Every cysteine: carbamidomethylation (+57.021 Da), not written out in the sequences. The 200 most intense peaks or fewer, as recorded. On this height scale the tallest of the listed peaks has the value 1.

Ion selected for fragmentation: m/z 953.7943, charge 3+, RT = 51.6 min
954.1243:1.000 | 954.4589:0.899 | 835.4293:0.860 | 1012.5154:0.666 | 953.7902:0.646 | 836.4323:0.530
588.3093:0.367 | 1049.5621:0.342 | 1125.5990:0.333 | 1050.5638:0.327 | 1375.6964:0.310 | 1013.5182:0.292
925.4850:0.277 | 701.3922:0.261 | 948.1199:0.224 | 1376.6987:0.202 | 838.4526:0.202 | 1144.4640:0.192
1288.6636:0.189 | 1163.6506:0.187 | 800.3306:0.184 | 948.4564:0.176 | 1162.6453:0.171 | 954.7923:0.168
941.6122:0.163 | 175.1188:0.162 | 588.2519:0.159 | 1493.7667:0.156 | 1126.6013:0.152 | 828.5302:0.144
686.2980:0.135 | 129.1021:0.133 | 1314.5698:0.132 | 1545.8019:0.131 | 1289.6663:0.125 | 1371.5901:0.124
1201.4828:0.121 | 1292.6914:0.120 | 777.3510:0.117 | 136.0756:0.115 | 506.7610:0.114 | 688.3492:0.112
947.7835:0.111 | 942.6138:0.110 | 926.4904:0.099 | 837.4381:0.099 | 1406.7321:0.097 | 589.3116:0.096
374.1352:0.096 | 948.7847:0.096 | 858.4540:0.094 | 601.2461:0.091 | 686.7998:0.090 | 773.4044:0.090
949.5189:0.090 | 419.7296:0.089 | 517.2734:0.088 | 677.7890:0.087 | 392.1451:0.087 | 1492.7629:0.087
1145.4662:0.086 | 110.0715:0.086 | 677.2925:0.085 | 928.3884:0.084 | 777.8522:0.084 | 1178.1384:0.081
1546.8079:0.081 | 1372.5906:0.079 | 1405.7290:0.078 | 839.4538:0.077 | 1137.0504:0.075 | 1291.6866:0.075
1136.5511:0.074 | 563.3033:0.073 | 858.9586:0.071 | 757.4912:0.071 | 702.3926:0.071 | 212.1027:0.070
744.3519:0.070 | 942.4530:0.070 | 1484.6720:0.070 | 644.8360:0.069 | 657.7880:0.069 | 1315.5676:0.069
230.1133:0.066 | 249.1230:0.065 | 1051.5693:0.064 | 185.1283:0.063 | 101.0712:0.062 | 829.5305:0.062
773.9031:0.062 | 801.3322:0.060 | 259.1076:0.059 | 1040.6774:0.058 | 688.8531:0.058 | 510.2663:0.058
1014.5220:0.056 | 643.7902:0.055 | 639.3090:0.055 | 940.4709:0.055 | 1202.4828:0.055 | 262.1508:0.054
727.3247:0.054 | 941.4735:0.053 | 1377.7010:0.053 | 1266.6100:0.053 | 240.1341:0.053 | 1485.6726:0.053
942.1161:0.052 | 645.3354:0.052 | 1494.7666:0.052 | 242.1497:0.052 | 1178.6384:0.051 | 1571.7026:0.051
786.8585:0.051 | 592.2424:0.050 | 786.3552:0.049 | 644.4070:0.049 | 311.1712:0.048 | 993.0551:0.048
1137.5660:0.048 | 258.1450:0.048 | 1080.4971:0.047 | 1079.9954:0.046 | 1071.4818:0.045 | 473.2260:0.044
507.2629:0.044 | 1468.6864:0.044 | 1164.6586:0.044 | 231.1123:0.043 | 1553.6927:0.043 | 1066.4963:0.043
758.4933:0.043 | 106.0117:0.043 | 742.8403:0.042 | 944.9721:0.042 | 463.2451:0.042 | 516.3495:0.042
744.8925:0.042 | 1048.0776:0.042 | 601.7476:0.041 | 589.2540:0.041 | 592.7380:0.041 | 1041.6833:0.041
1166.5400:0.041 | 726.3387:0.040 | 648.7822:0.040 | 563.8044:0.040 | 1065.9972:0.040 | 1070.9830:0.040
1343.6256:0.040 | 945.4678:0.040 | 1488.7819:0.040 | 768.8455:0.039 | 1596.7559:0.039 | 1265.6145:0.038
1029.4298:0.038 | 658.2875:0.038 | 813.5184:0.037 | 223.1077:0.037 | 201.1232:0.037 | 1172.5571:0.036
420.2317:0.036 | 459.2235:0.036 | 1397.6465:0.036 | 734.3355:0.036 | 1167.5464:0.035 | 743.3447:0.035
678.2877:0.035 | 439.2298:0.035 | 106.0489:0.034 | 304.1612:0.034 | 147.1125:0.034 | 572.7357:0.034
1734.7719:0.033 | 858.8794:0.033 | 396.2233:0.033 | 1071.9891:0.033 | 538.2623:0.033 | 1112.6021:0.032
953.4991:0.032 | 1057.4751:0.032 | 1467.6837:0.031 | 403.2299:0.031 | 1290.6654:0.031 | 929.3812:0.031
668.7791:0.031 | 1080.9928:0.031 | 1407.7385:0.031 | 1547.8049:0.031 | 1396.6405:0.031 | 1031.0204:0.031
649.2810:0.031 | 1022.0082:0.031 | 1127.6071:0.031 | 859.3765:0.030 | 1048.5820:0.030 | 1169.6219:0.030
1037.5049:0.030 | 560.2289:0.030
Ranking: {"NW[+15.9949]RDPDQTDGLGLSYLSSHIANVER": "70%"}
Measured neutral mass: 2858.361 Da
Peak labels: 175.1188 -> y1 | 304.1612 -> y2 | 403.2299 -> y3 | 517.2734 -> y4 | 588.3093 -> y5 | 701.3922 -> y6 | 838.4526 -> y7 | 419.7296 -> y7^2 | 925.4850 -> y8 | 463.2451 -> y8^2 | 1012.5154 -> y9 | 506.7610 -> y9^2 | 1125.5990 -> y10 | 563.3033 -> y10^2 | 1288.6636 -> y11 | 644.8360 -> y11^2 | 1375.6964 -> y12 | 688.3492 -> y12^2 | 1488.7819 -> y13 | 744.8925 -> y13^2 | 1545.8019 -> y14 | 773.4044 -> y14^2 | 858.4540 -> y16^2 | 473.2260 -> b3 | 588.2519 -> b4 | 800.3306 -> b6 | 928.3884 -> b7 | 1029.4298 -> b8 | 1144.4640 -> b9 | 572.7357 -> b9^2 | 1201.4828 -> b10 | 601.2461 -> b10^2 | 1314.5698 -> b11 | 657.7880 -> b11^2 | 1371.5901 -> b12 | 686.2980 -> b12^2 | 1484.6720 -> b13 | 742.8403 -> b13^2 | 1571.7026 -> b14 | 786.3552 -> b14^2 | 1734.7719 -> b15 | 1079.9954 -> b19^2 | 1022.0082 -> y19-NH3^2 | 592.2424 -> b10-H2O^2 | 648.7822 -> b11-H2O^2 | 677.2925 -> b12-H2O^2 | 677.7890 -> b12-NH3^2 | 1553.6927 -> b14-H2O | 777.3510 -> b14-H2O^2 | 858.8794 -> b15-H2O^2 | 1070.9830 -> b19-H2O^2 | 947.7835 -> parent-H2O^3 | 948.1199 -> parent-NH3^3 | 953.7902 -> parent^3 | 185.1283 -> internal-IA | 201.1232 -> internal-LS | 212.1027 -> internal-QT-H2O | 230.1133 -> internal-QT | 240.1341 -> internal-GLS-H2O | 258.1450 -> internal-GLS | 101.0712 -> Imm-Q | 110.0715 -> Imm-H | 136.0756 -> Imm-Y | 420.2317 -> y7^2 13C | 507.2629 -> y9^2 13C | 563.8044 -> y10^2 13C | 589.2540 -> b4 13C | 589.3116 -> y5 13C | 601.7476 -> b10^2 13C | 645.3354 -> y11^2 13C | 649.2810 -> b11-H2O^2 13C | 658.2875 -> b11^2 13C | 678.2877 -> b12-NH3^2 13C | 686.7998 -> b12^2 13C | 688.8531 -> y12^2 13C | 702.3926 -> y6 13C | 743.3447 -> b13^2 13C | 773.9031 -> y14^2 13C | 777.8522 -> b14-H2O^2 13C | 786.8585 -> b14^2 13C | 801.3322 -> b6 13C | 839.4538 -> y7 13C | 858.9586 -> y16^2 13C | 859.3765 -> b15-H2O^2 13C | 926.4904 -> y8 13C | 948.4564 -> parent-NH3^3 13C | 948.7847 -> parent-NH3^3 13C2 | 954.1243 -> parent^3 13C | 954.4589 -> parent^3 13C2 | 954.7923 -> parent^3 13C3 | 1013.5182 -> y9 13C | 1014.5220 -> y9 13C2 | 1071.4818 -> b19-H2O^2 13C | 1071.9891 -> b19-H2O^2 13C2 | 1080.4971 -> b19^2 13C | 1080.9928 -> b19^2 13C2 | 1126.6013 -> y10 13C | 1127.6071 -> y10 13C2 | 1145.4662 -> b9 13C | 1202.4828 -> b10 13C | 1289.6663 -> y11 13C | 1290.6654 -> y11 13C2 | 1315.5676 -> b11 13C | 1372.5906 -> b12 13C | 1376.6987 -> y12 13C | 1377.7010 -> y12 13C2 | 1485.6726 -> b13 13C | 1546.8079 -> y14 13C | 1547.8049 -> y14 13C2

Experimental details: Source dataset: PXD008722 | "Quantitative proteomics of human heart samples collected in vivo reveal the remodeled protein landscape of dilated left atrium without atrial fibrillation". Sample from Homo sapiens. Sample details: material: right atrium biopsy; clinical group: mitral valve regurgitation; fraction: 10. Digest: trypsin. Instrument: Q Exactive (fragmentation by HCD).